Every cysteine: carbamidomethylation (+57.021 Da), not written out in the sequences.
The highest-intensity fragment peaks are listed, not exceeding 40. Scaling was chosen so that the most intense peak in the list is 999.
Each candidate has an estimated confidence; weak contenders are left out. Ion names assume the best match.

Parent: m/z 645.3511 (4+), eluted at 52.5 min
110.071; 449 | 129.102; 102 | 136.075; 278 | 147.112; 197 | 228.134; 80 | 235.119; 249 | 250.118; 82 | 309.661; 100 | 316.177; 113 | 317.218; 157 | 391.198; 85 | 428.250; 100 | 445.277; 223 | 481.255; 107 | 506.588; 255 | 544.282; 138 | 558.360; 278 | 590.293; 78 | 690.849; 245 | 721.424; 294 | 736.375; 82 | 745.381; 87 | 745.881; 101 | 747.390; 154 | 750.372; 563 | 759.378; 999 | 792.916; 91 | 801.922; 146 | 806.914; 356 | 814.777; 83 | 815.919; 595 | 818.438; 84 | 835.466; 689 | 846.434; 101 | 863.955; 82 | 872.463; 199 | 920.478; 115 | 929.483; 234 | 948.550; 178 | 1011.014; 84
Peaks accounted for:
mz,ion
147.112,y1
317.218,y3
445.277,y4
558.360,y5
721.424,y6
835.466,y7
948.550,y8
235.119,b2
481.255,b4
309.661,b5 2+
759.378,b13 2+
506.588,b13 3+
815.919,b14 2+
544.282,b14 3+
872.463,b15 2+
929.483,b16 2+
1011.014,b17 2+
129.102,y1-H2O
428.250,y4-NH3
818.438,y7-NH3
316.177,b3-H2O
750.372,b13-H2O 2+
806.914,b14-H2O 2+
863.955,b15-NH3 2+
920.478,b16-H2O 2+
228.134,int LN
391.198,int LNY
110.071,immonium H
136.075,immonium Y
Sequences that fit:
1) HPVFHAEDRLVSELLNYIQAVK, very strong
Matched intensity: 86%
Bonds covered: 11 of 21
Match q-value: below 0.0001
Neutral mass: 2577.375 Da

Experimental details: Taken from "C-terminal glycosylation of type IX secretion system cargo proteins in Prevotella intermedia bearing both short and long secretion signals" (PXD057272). Sample from Prevotella intermedia ATCC 25611 = DSM 20706. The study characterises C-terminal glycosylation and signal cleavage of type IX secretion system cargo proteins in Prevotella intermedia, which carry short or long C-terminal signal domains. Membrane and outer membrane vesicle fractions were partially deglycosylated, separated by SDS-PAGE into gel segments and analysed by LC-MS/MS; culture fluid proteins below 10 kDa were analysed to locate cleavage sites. Cleaved with trypsin. The spectra were recorded on Orbitrap Fusion Lumos.